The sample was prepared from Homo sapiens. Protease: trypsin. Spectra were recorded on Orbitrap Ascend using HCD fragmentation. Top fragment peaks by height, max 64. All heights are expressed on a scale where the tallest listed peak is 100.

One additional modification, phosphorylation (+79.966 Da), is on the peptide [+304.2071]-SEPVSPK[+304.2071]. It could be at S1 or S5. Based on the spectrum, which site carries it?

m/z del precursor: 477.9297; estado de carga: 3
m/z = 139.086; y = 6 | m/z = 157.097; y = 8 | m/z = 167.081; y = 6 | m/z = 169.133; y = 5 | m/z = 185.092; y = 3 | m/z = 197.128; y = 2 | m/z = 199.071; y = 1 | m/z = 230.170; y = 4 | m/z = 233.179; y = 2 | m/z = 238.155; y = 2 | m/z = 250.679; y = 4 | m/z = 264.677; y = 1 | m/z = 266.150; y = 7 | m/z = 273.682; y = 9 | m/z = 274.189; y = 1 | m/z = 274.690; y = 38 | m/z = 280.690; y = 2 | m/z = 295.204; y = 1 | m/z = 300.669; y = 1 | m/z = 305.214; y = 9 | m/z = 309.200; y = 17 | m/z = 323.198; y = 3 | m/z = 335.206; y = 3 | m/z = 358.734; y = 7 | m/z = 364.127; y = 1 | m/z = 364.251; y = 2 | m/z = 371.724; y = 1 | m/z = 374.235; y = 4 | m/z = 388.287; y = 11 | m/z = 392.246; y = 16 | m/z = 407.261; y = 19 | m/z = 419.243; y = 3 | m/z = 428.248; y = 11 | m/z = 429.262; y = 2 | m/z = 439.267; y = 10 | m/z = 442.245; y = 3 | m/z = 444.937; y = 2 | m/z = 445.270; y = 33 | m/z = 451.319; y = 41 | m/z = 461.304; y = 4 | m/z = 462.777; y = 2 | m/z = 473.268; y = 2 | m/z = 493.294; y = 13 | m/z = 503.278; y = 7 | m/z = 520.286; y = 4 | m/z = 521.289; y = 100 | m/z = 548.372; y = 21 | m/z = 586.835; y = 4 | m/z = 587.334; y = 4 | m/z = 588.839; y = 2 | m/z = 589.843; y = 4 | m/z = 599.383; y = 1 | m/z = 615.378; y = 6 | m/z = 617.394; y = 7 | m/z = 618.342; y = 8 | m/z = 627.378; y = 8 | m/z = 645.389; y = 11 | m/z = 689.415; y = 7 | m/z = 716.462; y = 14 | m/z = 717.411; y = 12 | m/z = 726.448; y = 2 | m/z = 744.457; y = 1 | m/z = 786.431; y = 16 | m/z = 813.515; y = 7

The ions b1 at 392.246, b2 at 521.289 and b4 at 717.411 fit S5 and not S1. site: S5 | peptide: [+304.2071]-SEPVS[+79.9663]PK[+304.2071].

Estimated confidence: very strong
Peak annotations: 169.13 = PV-CO internal | 197.13 = PV internal | 274.69 = y2++ | 305.21 = cleaved tag | 309.20 = y3-H3PO4++ | 358.73 = y4-H3PO4++ | 364.13 = PVS[+79.9663] internal | 364.25 = a1 | 392.25 = b1 | 407.26 = y5-H3PO4++ | 445.27 = p-H3PO4+++ | 451.32 = y1 | 493.29 = a2 | 503.28 = b2-H2O | 521.29 = b2 | 548.37 = y2 | 617.39 = y3-H3PO4 | 618.34 = b3 | 689.42 = a4 | 716.46 = y4-H3PO4 | 717.41 = b4 | 786.43 = b5-H3PO4 | 813.52 = y5-H3PO4